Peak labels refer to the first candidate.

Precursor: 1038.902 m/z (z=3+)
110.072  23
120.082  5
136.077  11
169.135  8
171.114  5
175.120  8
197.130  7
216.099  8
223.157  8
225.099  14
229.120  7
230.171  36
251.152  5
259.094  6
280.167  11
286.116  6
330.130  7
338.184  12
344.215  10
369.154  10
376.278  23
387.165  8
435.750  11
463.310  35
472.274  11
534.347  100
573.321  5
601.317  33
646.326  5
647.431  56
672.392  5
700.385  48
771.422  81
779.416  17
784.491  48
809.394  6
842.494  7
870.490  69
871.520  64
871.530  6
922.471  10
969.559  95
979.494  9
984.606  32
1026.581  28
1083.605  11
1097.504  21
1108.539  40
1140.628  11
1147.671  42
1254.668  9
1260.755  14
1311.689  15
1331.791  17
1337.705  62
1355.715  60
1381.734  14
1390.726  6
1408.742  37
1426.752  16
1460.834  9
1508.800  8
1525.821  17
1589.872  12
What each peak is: [(376.278, "y1"), (463.310, "y2"), (534.347, "y3"), (647.431, "y4"), (784.491, "y5"), (871.520, "y6"), (984.606, "y7"), (1147.671, "y8"), (1260.755, "y9"), (1331.791, "y10"), (1460.834, "y11"), (1589.872, "y12"), (344.215, "b1"), (472.274, "b2"), (601.317, "b3"), (700.385, "b4"), (771.422, "b5"), (870.490, "b6"), (969.559, "b7"), (1026.581, "b8"), (1083.605, "b9"), (1140.628, "b10"), (1254.668, "b11"), (1355.715, "b12"), (1426.752, "b13"), (1525.821, "b14"), (1337.705, "b12-H2O"), (1408.742, "b13-H2O"), (1508.800, "b14-NH3"), (573.321, "a3"), (672.392, "a4"), (842.494, "a6"), (171.114, "internal VA"), (216.099, "internal NT"), (223.157, "internal HI-CO"), (225.099, "internal SH"), (229.120, "internal EV"), (251.152, "internal HI"), (259.094, "internal EE"), (286.116, "internal GGGN"), (330.130, "internal EEA"), (338.184, "internal LSH"), (110.072, "immonium H"), (136.077, "immonium Y"), (230.171, "whole tag")]
Best hit: (+229.16)-NQEVAVVGGGNTAVEEALYLSHIASK(+229.16)
ID confidence: very high
Mods: a TMT 6/10/11-plex tag on the N-terminus and a TMT 6/10/11-plex tag on K26 | Molecular formula: C131[13C]8H226N34[15N]2O44 | Share of listed intensity explained: 85% | Bonds covered: 25 of 25 | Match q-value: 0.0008 | Precursor neutral mass: 3113.684 Da | Residues the ladder does not order: none

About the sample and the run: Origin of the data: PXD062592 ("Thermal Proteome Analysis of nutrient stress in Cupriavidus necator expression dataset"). The sample analysed here came from Cupriavidus necator H16. Proteins were cut into peptides with trypsin. Mass spectrometer used: Q Exactive. Multiply charged fragments may be listed at their singly charged m/z, since the data were charge-deconvoluted.